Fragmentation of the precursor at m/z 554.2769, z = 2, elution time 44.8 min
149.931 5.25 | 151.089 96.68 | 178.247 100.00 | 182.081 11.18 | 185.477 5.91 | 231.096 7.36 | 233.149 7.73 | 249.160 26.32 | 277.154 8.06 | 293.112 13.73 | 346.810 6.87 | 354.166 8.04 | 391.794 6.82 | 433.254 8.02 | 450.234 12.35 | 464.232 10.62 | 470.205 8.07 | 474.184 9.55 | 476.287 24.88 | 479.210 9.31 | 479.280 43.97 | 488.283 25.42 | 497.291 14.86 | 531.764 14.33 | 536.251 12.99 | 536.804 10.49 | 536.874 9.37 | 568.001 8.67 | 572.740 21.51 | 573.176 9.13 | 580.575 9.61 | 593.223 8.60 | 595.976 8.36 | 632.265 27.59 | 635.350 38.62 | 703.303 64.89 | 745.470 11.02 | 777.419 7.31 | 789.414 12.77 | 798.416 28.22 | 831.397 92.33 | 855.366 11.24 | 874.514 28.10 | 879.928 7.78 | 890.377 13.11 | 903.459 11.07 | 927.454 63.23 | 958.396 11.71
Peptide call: IYKAPSENW - 0.99
Modifications: none
Formula: C52H74N12O15
Calculated monoisotopic mass: 1106.5397 Da
Backbone bonds with an ion: 5 of 8
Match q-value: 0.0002
Marked peaks: 249.160 -> a2, 277.154 -> b2, 476.287 -> b4, 632.265 -> y5, 703.303 -> y6, 789.414 -> b7, 831.397 -> y7, 903.459 -> b8

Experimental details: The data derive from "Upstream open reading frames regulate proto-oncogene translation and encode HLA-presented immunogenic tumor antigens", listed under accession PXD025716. Sample species: Homo sapiens. Recorded for this sample: material: CD34-enriched hematopoietic progenitor cells from mobilized blood; clinical group: benign (no hematological malignancy); extract: HLA class I peptides (W6/32 immunoaffinity); method: nano-LC-MS/MS, Orbitrap Fusion Lumos, CID, positive. The workflow contained no protease digestion step. The experiment used CID for fragmentation.